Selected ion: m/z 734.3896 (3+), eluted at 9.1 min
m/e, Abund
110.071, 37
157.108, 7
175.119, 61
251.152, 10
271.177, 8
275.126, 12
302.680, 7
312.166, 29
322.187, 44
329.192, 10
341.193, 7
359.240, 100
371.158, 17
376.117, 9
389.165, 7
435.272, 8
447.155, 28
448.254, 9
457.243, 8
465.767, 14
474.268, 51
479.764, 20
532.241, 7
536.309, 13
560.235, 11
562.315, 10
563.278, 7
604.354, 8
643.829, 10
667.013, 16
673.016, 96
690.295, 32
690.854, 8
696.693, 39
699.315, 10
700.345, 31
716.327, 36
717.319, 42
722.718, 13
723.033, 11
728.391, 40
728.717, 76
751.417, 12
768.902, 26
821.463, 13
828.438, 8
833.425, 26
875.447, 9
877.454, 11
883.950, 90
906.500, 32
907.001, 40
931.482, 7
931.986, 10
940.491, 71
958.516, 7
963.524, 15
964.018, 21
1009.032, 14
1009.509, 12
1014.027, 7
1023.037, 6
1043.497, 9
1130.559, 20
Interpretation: IAHLTEHLSTNKHDVSSRR
Reliability: 90%
Mods: none
Formula: C92H153N33O30
Monoisotopic mass: 2200.1461 Da
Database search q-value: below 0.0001
Organism: Akkermansia muciniphila
Measured neutral mass: 2200.147 Da
Residues the ladder does not order: H7-L8, S9-D14, V15-R18
Assignments:
- 110.071: immonium H
- 157.108: y1-H2O
- 175.119: y1
- 302.680: y5++
- 322.187: b3
- 389.165: DVSS internal
- 435.272: b4
- 604.354: y5
- 643.829: y11++
- 673.016: y17+++
- 696.693: y18+++
- 728.391: precursor-H2O+++
- 728.717: precursor-NH3+++
- 768.902: y13++
- 833.425: y14++
- 883.950: y15++
- 931.482: y16-H2O++
- 931.986: y16-NH3++
- 940.491: y16++
- 1009.032: y17++
- 1014.027: b18++

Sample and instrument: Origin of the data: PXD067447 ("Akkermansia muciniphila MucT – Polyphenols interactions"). The biological source of the sample is Akkermansia muciniphila ATCC BAA-835. The sample: strain: MucT (ATCC BAA-835); material: cells; medium: basal medium; treatment: vehicle control; time: 12 h. The protease used was trypsin. The spectra come from Orbitrap Exploris 480, and fragmentation was by HCD.